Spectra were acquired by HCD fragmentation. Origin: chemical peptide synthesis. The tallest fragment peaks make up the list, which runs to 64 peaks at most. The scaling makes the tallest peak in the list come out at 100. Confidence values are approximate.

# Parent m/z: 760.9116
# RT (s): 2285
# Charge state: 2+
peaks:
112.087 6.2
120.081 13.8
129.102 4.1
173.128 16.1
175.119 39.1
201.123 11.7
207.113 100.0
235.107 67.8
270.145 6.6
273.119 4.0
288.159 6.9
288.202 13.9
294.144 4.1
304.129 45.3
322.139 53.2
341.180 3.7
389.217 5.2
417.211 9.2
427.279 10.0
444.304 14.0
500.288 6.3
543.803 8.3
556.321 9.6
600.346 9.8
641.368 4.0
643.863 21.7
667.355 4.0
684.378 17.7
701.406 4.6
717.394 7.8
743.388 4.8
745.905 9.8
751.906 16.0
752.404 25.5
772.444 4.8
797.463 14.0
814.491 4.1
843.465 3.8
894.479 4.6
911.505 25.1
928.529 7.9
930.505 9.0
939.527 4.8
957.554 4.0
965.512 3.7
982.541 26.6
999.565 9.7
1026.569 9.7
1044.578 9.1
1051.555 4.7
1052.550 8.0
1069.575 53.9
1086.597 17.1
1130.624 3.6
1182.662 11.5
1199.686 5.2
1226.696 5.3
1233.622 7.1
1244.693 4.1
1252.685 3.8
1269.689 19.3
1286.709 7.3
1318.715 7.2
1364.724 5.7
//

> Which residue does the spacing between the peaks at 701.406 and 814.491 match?
A gap of 113.085 fits leucine or isoleucine (L/I), residue mass 113.084.

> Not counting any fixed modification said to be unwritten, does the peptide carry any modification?
No.

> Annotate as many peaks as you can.
y1 +R 175.119
y2 +L 288.202
y3 +R 444.304
y5 +QE 701.406
y6 +L 814.491
y7 +N 928.529
y8 +A 999.565
y8^2+ 500.288
y9 +S 1086.597
y9^2+ 543.803
y10 +L 1199.686
y10^2+ 600.346
y11 +S 1286.709
y11^2+ 643.863
y12^2+ +F 717.394
b2 +SF 235.107
b3 +S 322.139
b11 1233.622
y3-NH3 427.279
y4-NH3 556.321
y5-NH3 684.378
y6-NH3 797.463
y7-NH3 911.505
y8-NH3 982.541
y9-NH3 1069.575
y10-NH3 1182.662
y11-NH3 1269.689
b3-H2O 304.129
b4-H2O 417.211
a2 207.113
a3 294.144
parent-H2O^2+ 751.906
parent-NH3^2+ 752.404
int SL-CO 173.128
int SL 201.123
int SAN 273.119
immonium R-NH3 112.087
immonium F 120.081

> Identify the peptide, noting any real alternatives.
SFSLSANLQERLR
Assignment confidence: very strong, 99%

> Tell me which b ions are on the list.
b2, b3 and b11.

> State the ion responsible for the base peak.
m/z 207.113, ion a2, the first 2 residues (SF), charge 1+, minus CO.

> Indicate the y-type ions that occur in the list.
y1, y2, y3, y5, y6, y7, y8, y9, y10, y11 and y12.

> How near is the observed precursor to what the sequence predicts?
Calc. m/z 760.9126, error -1.3 ppm.